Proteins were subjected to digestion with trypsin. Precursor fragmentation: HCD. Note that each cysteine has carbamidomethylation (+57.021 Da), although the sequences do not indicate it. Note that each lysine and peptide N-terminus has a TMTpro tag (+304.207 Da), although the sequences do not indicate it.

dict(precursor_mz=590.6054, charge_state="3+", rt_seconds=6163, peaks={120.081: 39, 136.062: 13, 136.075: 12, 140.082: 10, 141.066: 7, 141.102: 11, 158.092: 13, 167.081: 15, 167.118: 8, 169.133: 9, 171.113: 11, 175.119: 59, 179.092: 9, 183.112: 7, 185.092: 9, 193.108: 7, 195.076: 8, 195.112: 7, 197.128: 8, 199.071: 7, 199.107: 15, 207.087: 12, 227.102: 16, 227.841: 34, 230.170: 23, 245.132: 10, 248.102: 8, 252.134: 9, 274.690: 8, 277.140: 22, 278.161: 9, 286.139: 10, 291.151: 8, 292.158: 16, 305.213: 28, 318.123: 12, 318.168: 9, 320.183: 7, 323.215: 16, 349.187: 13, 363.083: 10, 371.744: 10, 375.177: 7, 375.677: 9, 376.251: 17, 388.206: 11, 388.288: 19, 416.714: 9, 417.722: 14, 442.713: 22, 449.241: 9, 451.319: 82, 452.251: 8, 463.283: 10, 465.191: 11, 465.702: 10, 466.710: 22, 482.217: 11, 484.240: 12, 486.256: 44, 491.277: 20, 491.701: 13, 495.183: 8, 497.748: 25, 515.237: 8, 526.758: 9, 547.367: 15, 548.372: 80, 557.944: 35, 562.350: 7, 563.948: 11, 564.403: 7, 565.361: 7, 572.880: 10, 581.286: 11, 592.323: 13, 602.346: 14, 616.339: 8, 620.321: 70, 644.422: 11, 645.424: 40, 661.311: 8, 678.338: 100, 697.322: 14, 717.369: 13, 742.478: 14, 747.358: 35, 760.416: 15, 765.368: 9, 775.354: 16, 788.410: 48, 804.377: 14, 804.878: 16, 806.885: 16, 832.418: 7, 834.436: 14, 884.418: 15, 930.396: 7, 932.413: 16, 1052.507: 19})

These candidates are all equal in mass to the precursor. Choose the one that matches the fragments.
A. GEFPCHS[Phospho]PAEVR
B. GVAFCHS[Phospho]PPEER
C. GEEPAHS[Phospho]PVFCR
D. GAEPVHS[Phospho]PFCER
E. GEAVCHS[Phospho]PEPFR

C
Ion types: b and y; matched: 2 for A, 1 for B, 9 for C, 1 for D and 2 for E.

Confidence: high
Identified fragments:
ion	m/z
imm(F)	120.08
y1-17	158.09
y1	175.12
intact tag	305.21
y2-17	318.12
y7-98^2+	442.71
a2	463.28
y3-17	465.19
y3	482.22
b2	491.28
y7^2+	491.70
b7-98^2+	497.75
y9-98^2+	526.76
precursor-98^3+	557.94
y4	581.29
a3	592.32
b3	620.32
y5-17	661.31
y5	678.34
b4	717.37
y6-98	747.36
a5	760.42
b5	788.41
y7-98	884.42
y9-98	1052.51